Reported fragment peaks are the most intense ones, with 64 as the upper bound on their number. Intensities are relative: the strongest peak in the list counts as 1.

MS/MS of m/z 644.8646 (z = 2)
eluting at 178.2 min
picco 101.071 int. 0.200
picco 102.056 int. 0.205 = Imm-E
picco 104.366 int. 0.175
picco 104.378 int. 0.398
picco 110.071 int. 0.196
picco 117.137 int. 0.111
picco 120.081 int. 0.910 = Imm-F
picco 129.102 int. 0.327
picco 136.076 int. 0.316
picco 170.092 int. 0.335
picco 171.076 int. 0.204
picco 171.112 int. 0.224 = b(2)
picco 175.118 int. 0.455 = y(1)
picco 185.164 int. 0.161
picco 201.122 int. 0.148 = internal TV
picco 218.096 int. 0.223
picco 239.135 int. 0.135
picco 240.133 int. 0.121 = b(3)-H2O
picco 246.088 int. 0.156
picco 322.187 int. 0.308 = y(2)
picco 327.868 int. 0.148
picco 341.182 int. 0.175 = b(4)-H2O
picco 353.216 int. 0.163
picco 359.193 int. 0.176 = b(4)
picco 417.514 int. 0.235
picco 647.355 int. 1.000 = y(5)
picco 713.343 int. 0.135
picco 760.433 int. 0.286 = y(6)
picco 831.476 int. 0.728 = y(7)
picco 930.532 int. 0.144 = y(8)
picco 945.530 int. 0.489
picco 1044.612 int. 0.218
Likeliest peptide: LGSTVAIPVEFR
Probability correct: 0.99
Lower-ranked matches: nothing close
Mods: none | Molecular formula: C59H97N15O17 | Precursor error: -3.1 ppm | Share of listed intensity explained: 53% | Bond coverage: 7 of 11 | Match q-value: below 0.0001 | Source protein: Sigma-54 interaction domain protein (L490_1616, A0ABR4RES5) | Location: 264-275 | Protein's organism: Bordetella bronchiseptica | Precursor neutral mass: 1287.715 Da

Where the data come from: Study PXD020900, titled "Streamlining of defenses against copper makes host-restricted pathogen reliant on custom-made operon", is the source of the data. The origin of the sample is Bordetella bronchiseptica. Recorded for this sample: material: cells; medium: Stainer-Scholte medium. Digestion enzyme: trypsin. Data acquired on Q Exactive.